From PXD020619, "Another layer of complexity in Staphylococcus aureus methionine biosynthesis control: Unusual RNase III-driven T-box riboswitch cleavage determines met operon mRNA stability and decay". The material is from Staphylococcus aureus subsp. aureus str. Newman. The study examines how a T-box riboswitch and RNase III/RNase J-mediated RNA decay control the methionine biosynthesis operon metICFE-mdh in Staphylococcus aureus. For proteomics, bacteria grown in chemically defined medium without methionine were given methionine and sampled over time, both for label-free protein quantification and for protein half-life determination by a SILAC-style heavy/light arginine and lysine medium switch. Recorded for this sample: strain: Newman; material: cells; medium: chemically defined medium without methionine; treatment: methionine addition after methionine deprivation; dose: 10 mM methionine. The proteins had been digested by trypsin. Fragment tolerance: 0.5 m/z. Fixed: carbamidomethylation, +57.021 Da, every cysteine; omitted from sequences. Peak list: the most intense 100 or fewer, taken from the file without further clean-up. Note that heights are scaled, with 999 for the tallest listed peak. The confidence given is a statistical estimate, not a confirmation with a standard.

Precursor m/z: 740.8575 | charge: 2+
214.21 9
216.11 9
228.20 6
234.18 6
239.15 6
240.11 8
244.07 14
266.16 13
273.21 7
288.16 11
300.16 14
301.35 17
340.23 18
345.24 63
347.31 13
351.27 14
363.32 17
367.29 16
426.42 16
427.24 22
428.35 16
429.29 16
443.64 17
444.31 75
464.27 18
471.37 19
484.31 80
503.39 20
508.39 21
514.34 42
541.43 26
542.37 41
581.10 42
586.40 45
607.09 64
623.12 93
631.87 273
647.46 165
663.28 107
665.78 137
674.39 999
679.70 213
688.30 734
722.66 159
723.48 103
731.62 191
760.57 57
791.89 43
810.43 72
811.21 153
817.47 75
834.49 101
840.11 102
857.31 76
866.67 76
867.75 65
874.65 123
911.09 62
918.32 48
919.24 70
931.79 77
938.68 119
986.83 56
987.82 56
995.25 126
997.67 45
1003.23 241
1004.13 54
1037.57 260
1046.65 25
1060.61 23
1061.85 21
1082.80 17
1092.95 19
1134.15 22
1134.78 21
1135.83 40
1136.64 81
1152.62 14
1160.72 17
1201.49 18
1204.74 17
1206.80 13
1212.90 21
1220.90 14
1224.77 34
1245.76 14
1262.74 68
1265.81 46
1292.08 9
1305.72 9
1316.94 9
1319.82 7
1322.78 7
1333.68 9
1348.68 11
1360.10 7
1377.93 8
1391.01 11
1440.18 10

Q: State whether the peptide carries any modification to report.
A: No, nothing to report.

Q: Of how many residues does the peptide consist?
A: 12 residues in total.

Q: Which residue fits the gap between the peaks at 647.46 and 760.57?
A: Gap 113.11: leucine or isoleucine (L/I), residue mass 113.08.

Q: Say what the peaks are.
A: 345.24 b3, 427.24 b4-17, 444.31 b4, 484.31 y4, 631.87 b10^2, 647.46 y5, 688.30 b11^2, 760.57 y6, 817.47 b7-17, 834.49 b7, 874.65 y7, 997.67 b8, 1037.57 y8, 1136.64 y9, 1262.74 b10, 1265.81 y10

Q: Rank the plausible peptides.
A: TNEVYNIYHQIS
Posterior probability: 99%
Close rivals: nothing close

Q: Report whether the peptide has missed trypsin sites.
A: None.

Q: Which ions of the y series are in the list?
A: y4, y5, y6, y7, y8, y9 and y10.

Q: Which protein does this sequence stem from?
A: Ribosomal RNA small subunit methyltransferase I (rsmI, A0A0H3KB14), residues 268 to 279.

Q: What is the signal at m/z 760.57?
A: m/z 760.57 = y6; the last 6 residues (IYHQIS), charge 1+.